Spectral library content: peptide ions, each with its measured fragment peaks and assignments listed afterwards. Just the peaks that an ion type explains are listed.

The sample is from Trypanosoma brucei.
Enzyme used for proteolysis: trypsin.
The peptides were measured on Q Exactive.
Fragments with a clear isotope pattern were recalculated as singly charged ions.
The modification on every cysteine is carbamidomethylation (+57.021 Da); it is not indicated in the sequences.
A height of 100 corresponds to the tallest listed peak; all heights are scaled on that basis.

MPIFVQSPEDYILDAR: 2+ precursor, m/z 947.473
101.071,4.2 = imm(Q)
104.054,12.8 = imm(M)
120.081,38.2 = imm(F)
136.076,24.1 = imm(Y)
175.119,23.0 = y1
183.149,28.6 = int PI-CO
185.092,3.7 = int SP
201.105,8.7 = a2
211.144,21.4 = int PI
216.100,4.4 = int QS
228.135,12.4 = int VQ
229.100,7.5 = b2
233.164,5.7 = int IF-CO
246.156,75.7 = y2
261.160,7.2 = int IF
324.178,7.3 = b3-H2O
342.185,66.6 = b3
358.213,40.6 = int PIF
457.284,27.1 = int PIFV
461.259,14.9 = a4
489.252,32.2 = b4
560.328,15.3 = a5
588.322,4.8 = b5
716.381,4.0 = b6
750.411,34.0 = y6
1091.536,100.0 = y9
1178.574,79.7 = y10
1289.594,25.5 = b11-H2O
1306.633,55.8 = y11
1405.702,26.8 = y12
Reliability: 99%

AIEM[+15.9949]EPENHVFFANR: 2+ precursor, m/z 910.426
102.056,1.9 = imm(E)
110.072,2.9 = imm(H)
120.081,2.4 = imm(F)
157.134,19.7 = a2
175.119,8.0 = y1
185.129,13.5 = b2
259.075,9.2 = int EM[+15.9949]-H2O
277.085,9.9 = int EM[+15.9949]
289.162,6.0 = y2
314.171,7.7 = b3
341.147,1.4 = int PEN
360.199,8.4 = y3
388.116,3.8 = int EM[+15.9949]E-H2O
406.130,3.1 = int EM[+15.9949]E
461.206,4.8 = b4
507.268,16.4 = y4
577.276,1.6 = int PENHV
590.247,2.7 = b5
654.337,31.2 = y5
721.841,1.5 = y12-CH4SO++
753.404,10.8 = y6
753.847,1.9 = y12++
786.364,5.9 = y13-CH4SO++
818.366,7.1 = y13++
901.906,3.3 = precursor-NH3++
1004.507,7.4 = y8
1067.448,1.1 = b9
1166.526,1.5 = b10
1213.576,3.0 = y10-NH3
1230.602,100.0 = y10
1341.628,5.3 = y11-H2O
Reliability: 99%